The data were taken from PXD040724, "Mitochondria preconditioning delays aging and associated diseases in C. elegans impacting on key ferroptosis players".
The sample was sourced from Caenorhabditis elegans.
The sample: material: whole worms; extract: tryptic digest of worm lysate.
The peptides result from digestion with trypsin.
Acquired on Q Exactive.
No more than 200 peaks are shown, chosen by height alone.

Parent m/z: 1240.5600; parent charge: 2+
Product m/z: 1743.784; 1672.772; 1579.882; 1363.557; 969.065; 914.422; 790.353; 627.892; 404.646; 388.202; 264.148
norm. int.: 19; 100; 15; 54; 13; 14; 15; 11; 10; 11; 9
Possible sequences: {"AFSGTC(+57.02)IAPLVYNGDTQTC(+57.02)NYK": 0.60, "another sequence or form": 0.40}
Precursor neutral mass: 2479.105 Da
Labelled peaks: 1672.772 y14, 1363.557 y11, 1743.784 y15, 790.353 b8-H2O